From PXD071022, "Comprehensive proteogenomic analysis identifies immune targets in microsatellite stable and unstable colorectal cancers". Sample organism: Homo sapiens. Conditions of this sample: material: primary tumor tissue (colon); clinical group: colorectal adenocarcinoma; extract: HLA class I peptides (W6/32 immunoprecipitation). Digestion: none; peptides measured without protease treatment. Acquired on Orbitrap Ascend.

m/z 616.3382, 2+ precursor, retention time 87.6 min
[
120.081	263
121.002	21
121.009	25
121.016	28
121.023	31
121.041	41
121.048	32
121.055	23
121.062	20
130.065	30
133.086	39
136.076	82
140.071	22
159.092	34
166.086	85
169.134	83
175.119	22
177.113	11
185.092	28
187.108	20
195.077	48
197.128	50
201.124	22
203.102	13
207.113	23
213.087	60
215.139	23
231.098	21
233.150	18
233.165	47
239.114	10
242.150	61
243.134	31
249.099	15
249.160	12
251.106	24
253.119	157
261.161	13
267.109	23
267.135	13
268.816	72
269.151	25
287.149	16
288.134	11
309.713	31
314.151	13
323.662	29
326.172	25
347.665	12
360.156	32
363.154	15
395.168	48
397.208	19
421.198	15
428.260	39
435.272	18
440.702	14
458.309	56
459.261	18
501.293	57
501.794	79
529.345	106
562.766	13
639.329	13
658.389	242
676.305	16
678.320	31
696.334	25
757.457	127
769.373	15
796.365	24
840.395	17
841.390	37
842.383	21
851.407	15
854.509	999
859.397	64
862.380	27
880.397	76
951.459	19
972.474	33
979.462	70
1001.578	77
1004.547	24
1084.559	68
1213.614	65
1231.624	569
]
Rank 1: ETFPVEAGLLR (prob. 0.99)
Mods: none | Elemental formula: C56H90N14O17 | Bonds covered: 7 of 10 | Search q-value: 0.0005 | Protein: NADPH oxidase organizer 1 (NOXO1, Q8NFA2) | Position in protein: 54-64 | Observed mass: 1230.662 Da
Peaks accounted for: F immonium at 120.08, internal-PV-CO at 169.13, y1 at 175.12, internal-PV at 197.13, a2 at 203.10, b2-H2O at 213.09, b2 at 231.10, internal-AGL at 242.15, internal-PVE at 326.17, b3-H2O at 360.16, internal-PVEA at 397.21, y4 at 458.31, y9²⁺ at 501.29, y5 at 529.35, y6 at 658.39, y7 at 757.46, y8 at 854.51, y9 at 1001.58